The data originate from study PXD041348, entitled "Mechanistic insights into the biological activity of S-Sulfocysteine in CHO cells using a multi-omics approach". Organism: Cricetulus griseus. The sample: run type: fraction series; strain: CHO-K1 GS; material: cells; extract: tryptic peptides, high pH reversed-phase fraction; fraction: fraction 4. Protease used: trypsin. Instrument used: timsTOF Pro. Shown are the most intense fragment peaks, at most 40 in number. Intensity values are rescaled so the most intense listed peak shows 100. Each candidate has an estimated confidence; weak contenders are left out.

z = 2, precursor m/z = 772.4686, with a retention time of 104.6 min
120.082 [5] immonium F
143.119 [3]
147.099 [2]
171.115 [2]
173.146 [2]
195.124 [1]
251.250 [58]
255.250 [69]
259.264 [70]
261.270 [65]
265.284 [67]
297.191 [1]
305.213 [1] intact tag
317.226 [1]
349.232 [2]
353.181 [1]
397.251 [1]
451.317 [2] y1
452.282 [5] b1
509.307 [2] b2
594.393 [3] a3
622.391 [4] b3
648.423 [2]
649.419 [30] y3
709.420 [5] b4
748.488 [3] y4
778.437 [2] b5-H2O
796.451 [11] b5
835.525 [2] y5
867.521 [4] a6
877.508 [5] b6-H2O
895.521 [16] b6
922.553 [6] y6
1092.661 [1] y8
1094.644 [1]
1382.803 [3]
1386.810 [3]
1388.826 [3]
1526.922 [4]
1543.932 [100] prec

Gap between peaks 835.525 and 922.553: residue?
That is a gap of 87.028, so it matches serine (S) (residue mass 87.032).

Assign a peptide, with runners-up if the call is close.
(tmtpro)-FGISSVPTK(tmtpro) 99%

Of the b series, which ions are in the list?
b1, b2, b3, b4, b5 and b6.

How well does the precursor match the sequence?
The deviation from the calculated m/z of 772.4706 is -2.6 ppm.

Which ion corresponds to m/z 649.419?
The ion y3 gives the peak at m/z 649.419; it corresponds to the last 3 residues (PTK), charge 1+.

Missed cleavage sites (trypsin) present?
Missed sites: 0.